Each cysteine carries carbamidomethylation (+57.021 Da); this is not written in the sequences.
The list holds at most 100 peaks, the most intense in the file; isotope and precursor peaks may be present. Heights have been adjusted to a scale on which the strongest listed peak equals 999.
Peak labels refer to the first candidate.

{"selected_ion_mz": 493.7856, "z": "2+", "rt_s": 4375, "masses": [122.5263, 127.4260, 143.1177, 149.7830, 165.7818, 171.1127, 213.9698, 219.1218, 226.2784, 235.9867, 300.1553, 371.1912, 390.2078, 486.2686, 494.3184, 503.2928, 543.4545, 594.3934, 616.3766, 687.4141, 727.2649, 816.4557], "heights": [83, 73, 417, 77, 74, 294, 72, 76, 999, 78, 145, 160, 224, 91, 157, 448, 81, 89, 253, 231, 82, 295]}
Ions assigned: 390.2078: y3 +SQR, 503.2928: y4 +L, 616.3766: y5 +I, 687.4141: y6 +A, 816.4557: y7 +E, 171.1127: b2 +GL, 300.1553: b3 +E, 371.1912: b4 +A, 486.2686: y4-NH3, 143.1177: a2
Candidates:
1. GLEAILSQR, 0.99
PTMs: none
Chemical formula: C42H75N13O14
Calculated mass: 985.5556 Da
Matched intensity: 57%
Backbone bonds with an ion: 5 of 8
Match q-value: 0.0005
Protein: 30S ribosomal protein S15 (CHLRE_06g264300v5, A8HWZ8)
Position in protein: 90-98
Neutral mass: 985.557 Da
Stretches of unproven order: G1-L2, S7-R9

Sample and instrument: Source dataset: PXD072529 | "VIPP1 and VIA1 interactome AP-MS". The study covers Synechocystis sp. PCC 6803 and Chlamydomonas reinhardtii. Recorded for this sample: extract: co-immunoprecipitation eluate, in-gel trypsin digest. The protease here was trypsin. The data were collected using HCD fragmentation.